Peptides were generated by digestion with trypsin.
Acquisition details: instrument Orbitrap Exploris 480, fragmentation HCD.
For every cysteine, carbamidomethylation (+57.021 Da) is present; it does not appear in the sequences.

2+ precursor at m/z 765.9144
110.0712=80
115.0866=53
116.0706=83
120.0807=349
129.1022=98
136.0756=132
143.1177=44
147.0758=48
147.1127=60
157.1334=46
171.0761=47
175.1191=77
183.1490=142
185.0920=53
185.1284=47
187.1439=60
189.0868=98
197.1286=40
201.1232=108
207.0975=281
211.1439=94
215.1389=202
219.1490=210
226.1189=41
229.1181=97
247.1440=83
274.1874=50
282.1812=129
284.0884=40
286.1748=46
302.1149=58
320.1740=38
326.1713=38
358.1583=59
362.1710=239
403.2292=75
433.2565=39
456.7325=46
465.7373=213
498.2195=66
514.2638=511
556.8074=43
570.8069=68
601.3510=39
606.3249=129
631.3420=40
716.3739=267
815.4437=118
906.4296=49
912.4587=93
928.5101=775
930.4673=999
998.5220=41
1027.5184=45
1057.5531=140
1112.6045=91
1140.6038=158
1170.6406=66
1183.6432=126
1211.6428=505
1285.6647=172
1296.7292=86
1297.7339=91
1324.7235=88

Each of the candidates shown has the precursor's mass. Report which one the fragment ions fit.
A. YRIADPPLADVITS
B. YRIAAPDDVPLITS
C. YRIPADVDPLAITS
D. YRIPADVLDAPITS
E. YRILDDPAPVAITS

Best fit: C
Matches (b and y ions) = 9 for A, 7 for B, 15 for C, 11 for D and 8 for E.

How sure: 0.99
What each peak is:
immonium Y 136.0756
int LA-CO 157.1334
int IP-CO 183.1490
int LA 185.1284
int IT-CO 187.1439
y_2-H2O 189.0868
int IT-H2O 197.1286
y_2 207.0975
int IP 211.1439
int IT 215.1389
int IPA 282.1812
int AIT 286.1748
b_2 320.1740
int DPL 326.1713
b_3 433.2565
b_8-H2O^2+ 456.7325
b_8^2+ 465.7373
int PADVD 498.2195
b_9^2+ 514.2638
b_10^2+ 570.8069
b_5 601.3510
b_11^2+ 606.3249
b_6 716.3739
b_7 815.4437
b_8-H2O 912.4587
b_8 930.4673
b_9 1027.5184
a_10 1112.6045
b_10 1140.6038
a_11 1183.6432
b_11 1211.6428
a_12 1296.7292
a_12 iso1 1297.7339
b_12 1324.7235